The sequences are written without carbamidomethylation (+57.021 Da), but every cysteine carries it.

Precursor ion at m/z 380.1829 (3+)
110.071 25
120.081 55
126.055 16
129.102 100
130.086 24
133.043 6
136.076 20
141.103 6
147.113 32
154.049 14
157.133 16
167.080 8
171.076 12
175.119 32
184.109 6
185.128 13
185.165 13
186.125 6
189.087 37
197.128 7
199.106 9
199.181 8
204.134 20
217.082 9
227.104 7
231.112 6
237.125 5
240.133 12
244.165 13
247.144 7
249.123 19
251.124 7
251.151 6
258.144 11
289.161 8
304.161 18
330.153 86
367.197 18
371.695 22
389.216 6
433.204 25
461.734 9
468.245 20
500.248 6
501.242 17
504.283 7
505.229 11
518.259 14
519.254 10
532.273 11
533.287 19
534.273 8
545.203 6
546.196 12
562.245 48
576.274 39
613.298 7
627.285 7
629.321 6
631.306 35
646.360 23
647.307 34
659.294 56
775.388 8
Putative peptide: SEFEKENQK
Posterior probability: 99%
Not ruled out: nothing close
PTMs: none; Formula: C48H75N13O19; Share of listed intensity explained: 29%; Bonds covered: 6 of 8; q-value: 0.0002; Taxon: Mus musculus; Observed mass: 1137.527 Da; Order not fixed by the main ion series: S1-E2, N7-Q8
Peak annotations:
120.081 → Imm-F
129.102 → y1-H2O
130.086 → y1-NH3
147.113 → y1
189.087 → a2
217.082 → b2
251.124 → y4-NH3++
258.144 → y2-NH3
389.216 → y3
461.734 → y7++
500.248 → y4-H2O
518.259 → y4
629.321 → y5-NH3
646.360 → y5
775.388 → y6

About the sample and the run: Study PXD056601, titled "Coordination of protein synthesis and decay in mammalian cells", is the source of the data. Species of origin: Mus musculus. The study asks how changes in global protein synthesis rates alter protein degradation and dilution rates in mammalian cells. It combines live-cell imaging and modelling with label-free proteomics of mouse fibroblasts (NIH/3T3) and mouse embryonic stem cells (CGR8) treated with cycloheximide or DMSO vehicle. Cleaved with trypsin. Note that the data were acquired on Orbitrap Exploris 480 with HCD fragmentation.